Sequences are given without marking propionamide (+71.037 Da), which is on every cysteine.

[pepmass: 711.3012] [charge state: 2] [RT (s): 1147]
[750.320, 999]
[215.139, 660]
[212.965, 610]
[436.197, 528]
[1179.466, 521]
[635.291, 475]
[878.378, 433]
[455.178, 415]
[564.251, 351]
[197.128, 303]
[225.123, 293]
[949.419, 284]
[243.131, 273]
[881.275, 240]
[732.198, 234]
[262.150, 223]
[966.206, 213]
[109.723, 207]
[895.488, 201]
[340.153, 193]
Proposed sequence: ELDDAQDAQCSR [99%]
Matched intensity: 74%
Cleavages seen: 8 of 11
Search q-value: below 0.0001
From protein: Retinoic acid receptor responder protein 2 (RARRES2, Q29RS5)
Residues: 126-137
Taxon: Bos taurus
Measured neutral mass: 1420.588 Da
Peak annotations: 750.320 = y6; 215.139 = a2; 436.197 = y3; 1179.466 = y10; 635.291 = y5; 878.378 = y7; 455.178 = b4-H2O; 564.251 = y4; 225.123 = b2-H2O; 949.419 = y8; 243.131 = b2; 262.150 = y2; 340.153 = b3-H2O

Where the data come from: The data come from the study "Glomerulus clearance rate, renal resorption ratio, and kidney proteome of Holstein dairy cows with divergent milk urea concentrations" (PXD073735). Taxon: Bos taurus. Sample details: strain: German Holstein; material: kidney cortex and medulla; medium: total mixed ration, 15% crude protein. The digest was prepared with trypsin. Analysis was carried out on Q Exactive HF.